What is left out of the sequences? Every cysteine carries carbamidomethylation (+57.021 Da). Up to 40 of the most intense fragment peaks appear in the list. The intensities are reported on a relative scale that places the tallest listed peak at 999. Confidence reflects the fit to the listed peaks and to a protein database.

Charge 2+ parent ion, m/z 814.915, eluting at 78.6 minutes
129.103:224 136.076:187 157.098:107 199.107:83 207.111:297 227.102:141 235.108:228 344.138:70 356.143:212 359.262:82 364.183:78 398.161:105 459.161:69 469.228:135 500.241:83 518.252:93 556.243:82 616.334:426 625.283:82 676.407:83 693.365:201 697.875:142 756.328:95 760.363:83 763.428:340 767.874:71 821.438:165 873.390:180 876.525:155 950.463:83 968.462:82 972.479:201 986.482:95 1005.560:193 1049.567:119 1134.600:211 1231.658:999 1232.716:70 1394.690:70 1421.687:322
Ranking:
#1 SFYPEEISSMVLVK [0.99]
PTMs: none; Measured neutral mass: 1627.815 Da; Order not fixed by the main ion series: S1-F2, S9-V11, L12-K14
Assigned peaks: 359.262 [y3], 676.407 [y6], 763.428 [y7], 876.525 [y8], 1005.560 [y9], 1134.600 [y10], 1231.658 [y11], 616.334 [y11^2+], 697.875 [y12^2+], 235.108 [b2], 129.103 [y1-H2O], 207.111 [a2], 199.107 [internal-PE-CO], 227.102 [internal-PE], 356.143 [internal-PEE], 469.228 [internal-PEEI], 136.076 [imm Y]

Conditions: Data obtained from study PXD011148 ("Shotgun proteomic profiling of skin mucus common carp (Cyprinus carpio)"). Sample: Cyprinus carpio. Mucus solubilized in urea/thiourea/CHAPS lysis buffer, sonicated; 1D SDS-PAGE, silver staining, in-gel trypsin digestion; nano-LC on a 25 cm PepMap C18 column, TripleTOF 5600+ with IDA library runs and SWATH quantification. Recorded for this sample: material: skin mucus; treatment: Ichthyophthirius multifiliis exposure by cohabitation; time: 9 days post-exposure; group: exposed 9 days. Enzyme used for proteolysis: trypsin. MS instrument: TripleTOF 5600.